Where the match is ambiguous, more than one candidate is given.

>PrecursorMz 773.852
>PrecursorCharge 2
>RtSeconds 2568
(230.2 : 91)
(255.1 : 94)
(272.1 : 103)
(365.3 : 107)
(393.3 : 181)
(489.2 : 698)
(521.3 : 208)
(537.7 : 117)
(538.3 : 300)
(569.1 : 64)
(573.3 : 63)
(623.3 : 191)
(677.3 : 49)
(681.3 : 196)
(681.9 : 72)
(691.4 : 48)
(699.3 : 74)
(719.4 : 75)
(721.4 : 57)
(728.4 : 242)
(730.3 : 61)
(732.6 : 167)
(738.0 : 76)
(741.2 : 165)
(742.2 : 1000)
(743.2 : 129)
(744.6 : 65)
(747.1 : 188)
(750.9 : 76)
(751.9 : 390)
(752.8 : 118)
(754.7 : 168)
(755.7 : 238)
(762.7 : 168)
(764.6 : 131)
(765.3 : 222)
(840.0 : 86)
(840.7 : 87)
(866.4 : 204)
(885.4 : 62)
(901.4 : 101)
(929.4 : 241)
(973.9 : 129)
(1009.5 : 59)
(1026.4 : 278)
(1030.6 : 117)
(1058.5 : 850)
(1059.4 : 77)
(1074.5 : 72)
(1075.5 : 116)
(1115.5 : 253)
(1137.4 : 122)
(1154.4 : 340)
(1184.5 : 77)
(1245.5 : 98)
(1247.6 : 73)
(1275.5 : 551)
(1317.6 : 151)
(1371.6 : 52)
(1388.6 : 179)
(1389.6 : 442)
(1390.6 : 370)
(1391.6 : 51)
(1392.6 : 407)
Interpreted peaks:
  255.1 y2-NH3
  272.1 y2
  365.3 a1
  393.3 b1
  489.2 y4
  521.3 b2
  681.3 b3
  765.3 y6 or b4-NH3
  866.4 y7
  929.4 b5
  1009.5 y8-NH3
  1026.4 y8
  1058.5 b6
  1059.4 b6 iso1
  1115.5 b7
  1137.4 y9-NH3
  1154.4 y9
  1247.6 a8
  1275.5 b8
Candidate: [TMT6plex]-YQC[Carbamidomethyl]TFEGC[Carbamidomethyl]PR (confidence 99%)
Formula: C63[13C]4H100N17[15N]O20S2
Explained intensity: 40%
Bonds covered: 7 of 9
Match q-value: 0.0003
Species: Homo sapiens
Order taken from the database: T4-F5, P9-R10

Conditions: The biological material was derived from Homo sapiens. Conditions of this sample: fraction: 17. Enzyme used for proteolysis: trypsin. Instrument: Orbitrap Fusion Lumos, CID. MS2 resolution: low (0.5 m/z tolerance).